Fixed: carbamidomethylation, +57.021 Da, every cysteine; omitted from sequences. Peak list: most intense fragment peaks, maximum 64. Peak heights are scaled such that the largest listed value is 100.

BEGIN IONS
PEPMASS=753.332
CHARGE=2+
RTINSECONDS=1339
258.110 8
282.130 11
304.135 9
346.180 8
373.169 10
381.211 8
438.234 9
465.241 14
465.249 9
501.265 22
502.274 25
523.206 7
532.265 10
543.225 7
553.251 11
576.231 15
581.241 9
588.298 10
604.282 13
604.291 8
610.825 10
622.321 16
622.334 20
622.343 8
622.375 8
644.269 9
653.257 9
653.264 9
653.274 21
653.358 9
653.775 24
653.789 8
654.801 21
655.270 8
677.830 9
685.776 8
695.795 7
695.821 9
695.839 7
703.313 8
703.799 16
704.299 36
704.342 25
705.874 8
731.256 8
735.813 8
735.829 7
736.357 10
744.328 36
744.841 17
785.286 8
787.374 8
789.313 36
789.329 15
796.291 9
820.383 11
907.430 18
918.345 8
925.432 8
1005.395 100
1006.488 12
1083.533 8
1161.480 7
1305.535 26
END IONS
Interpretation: VTSGGVSES(+79.97)PSGFSK - 98%
Bonds covered: 9 of 14; From protein: Serine/threonine-protein kinase Chk1 (CHEK1, O14757); Location: 278-292; Order not fixed by the main ion series: S3-G4, G5-V6, P10-S11, F13-K15
Matched peaks: 381.211 y3, 438.234 y4, 622.321 y6, 789.313 y7, 918.345 y8, 1005.395 y9, 1161.480 y11, 581.241 y11^2, 1305.535 y13, 653.274 y13^2, 703.799 y14^2, 501.265 b6, 588.298 b7, 346.180 y7-H3PO4^2, 820.383 y8-H3PO4, 907.430 y9-H3PO4, 1006.488 y10-H3PO4, 532.265 y11-H3PO4^2, 604.282 y13-H3PO4^2, 644.269 y13-H2O^2, 654.801 y14-H3PO4^2, 704.342 prec-H3PO4^2, 744.328 prec-H2O^2, 373.169 GVSE internal, 653.775 y13^2+i

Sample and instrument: The biological material was derived from Homo sapiens. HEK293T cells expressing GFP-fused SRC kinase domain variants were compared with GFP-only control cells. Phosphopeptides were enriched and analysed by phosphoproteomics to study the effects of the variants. Recorded for this sample: strain: HEK293T; material: cell lysate; extract: TiO2 phosphopeptide enrichment. Digestion of the proteins employed trypsin.